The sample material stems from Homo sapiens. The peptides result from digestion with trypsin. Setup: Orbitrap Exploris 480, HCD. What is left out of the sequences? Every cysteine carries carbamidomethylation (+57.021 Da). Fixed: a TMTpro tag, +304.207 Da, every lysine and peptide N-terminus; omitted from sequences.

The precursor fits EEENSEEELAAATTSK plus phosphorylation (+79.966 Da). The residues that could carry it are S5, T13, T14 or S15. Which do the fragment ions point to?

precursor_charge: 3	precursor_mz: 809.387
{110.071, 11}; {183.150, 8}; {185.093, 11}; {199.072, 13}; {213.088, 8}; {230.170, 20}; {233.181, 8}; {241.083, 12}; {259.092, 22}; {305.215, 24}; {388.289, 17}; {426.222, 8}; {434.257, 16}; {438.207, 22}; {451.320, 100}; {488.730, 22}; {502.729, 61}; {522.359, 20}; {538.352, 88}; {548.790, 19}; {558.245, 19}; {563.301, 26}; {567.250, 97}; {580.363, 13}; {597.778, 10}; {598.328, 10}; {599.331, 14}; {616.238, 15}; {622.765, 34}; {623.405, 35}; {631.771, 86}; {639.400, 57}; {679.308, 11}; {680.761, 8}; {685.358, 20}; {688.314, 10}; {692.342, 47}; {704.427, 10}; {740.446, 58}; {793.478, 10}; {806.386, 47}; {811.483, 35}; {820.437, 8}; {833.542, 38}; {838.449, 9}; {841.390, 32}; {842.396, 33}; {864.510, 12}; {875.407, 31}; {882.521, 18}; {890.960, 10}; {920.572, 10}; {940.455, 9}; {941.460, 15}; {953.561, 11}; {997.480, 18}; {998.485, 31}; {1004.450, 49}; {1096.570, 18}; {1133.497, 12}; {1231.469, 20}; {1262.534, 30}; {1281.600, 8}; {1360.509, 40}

Judged by y4 at 740.446, y5 at 811.483 and b8 at 1360.509, the fit is to S5 and not to T13. Looking at y3 at 639.400, y4 at 740.446 and b8 at 1360.509, the match is with S5, not with T14. Checked against y2 at 538.352, y3 at 639.400 and y4 at 740.446: S5 fits, no fit for S15. The site is S5: EEENS(ph)EEELAAATTSK.

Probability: 0.99
Matched peaks:
internal-EE-H2O: 241.083
internal-EE: 259.092
tag ion: 305.215
b1: 434.257
y1: 451.320
y2: 538.352
b2: 563.301
y3: 639.400
b3: 692.342
y4: 740.446
y5-H2O: 793.478
b4: 806.386
y5: 811.483
y6-H2O: 864.510
b5-H3PO4: 875.407
y6: 882.521
y7: 953.561
b6-H3PO4: 1004.450
b7-H3PO4: 1133.497
b7: 1231.469
b8-H3PO4: 1262.534
b8: 1360.509